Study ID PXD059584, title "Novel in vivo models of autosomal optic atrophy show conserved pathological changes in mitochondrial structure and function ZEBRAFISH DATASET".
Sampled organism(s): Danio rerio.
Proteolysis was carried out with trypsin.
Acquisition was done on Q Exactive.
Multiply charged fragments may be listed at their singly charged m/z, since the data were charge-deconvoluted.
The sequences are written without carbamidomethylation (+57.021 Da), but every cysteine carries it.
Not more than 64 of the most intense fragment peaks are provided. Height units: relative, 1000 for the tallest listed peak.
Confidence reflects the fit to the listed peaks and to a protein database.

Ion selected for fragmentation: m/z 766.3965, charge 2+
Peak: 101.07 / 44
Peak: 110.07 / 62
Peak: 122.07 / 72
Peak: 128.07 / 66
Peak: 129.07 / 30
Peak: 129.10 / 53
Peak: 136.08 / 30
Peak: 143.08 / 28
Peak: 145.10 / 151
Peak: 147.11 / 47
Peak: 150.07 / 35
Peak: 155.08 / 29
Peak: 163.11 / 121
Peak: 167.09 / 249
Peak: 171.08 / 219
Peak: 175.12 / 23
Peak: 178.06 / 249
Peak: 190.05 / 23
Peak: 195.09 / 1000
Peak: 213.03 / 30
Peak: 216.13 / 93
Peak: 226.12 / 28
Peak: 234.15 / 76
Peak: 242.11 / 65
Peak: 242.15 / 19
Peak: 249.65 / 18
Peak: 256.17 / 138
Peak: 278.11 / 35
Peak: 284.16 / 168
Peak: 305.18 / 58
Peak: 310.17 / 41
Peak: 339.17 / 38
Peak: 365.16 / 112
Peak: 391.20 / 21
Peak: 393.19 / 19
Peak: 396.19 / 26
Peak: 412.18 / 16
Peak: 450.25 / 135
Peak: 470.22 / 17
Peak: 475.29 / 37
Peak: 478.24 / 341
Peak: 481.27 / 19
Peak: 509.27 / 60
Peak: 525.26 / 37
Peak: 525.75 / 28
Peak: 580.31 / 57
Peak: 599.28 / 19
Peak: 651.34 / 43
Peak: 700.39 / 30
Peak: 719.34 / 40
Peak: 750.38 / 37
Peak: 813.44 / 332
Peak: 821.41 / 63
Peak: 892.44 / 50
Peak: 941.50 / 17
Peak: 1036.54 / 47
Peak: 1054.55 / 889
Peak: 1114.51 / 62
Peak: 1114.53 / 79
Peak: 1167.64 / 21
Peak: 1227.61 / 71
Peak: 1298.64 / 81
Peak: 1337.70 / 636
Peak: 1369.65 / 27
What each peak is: -
Peptide call: no reliable match
Precursor neutral mass: 1530.778 Da